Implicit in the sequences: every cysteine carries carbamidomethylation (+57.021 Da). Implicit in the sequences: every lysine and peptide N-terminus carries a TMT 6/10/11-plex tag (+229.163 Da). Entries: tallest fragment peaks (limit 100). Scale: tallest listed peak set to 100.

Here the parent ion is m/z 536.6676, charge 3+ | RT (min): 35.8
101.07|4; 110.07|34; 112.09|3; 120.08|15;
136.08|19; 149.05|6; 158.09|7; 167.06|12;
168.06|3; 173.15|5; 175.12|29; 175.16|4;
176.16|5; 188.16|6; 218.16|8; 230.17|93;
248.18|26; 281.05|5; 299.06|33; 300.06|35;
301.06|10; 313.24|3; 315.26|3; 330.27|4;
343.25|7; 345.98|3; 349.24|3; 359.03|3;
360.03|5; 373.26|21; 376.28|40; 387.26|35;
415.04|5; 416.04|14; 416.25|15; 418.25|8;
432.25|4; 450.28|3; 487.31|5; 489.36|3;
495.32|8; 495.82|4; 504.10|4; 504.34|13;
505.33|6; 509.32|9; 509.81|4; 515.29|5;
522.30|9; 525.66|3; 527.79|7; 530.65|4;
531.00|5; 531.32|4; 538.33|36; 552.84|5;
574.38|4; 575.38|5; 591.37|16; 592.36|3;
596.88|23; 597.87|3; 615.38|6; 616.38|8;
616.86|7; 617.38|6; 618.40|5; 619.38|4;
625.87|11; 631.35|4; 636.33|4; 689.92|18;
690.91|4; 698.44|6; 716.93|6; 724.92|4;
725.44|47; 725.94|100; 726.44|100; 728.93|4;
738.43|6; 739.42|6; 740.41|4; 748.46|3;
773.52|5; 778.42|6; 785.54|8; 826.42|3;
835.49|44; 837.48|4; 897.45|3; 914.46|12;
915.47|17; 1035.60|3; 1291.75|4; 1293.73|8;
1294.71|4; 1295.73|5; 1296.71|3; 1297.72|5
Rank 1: WKPFSQK, probability 99%
PTMs: only the fixed ones | Formula: C69[13C]12H125N14[15N]3O16 | Calculated mass: 1606.9804 Da | Error: +0.4 ppm | Matched intensity: 28% | Backbone bonds with an ion: 6 of 6 | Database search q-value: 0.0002 | Organism: Rattus norvegicus | Neutral mass: 1606.981 Da
Ions assigned: cleaved tag 230.17; y5 835.49; y1 376.28; b2 2+ 387.26; y6 2+ 596.88; y3 591.37; b1 416.25; imm F 120.08; y2 504.34; b4 2+ 509.32; y5 2+ 418.25; b6 2+ 616.86; y4 738.43; b2 773.52; b5 2+ 552.84; parent-NH3 3+ 531.00; y2-NH3 487.31; imm Q 101.07

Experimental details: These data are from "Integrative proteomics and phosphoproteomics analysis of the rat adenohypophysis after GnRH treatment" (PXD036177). The sample was sourced from Rattus norvegicus. Conditions of this sample: material: adenohypophysis; multiplexed conditions: negative control and GnRH (gonadorelin) treated. Digestion enzyme: trypsin. Instrument and fragmentation method: Q Exactive HF, HCD.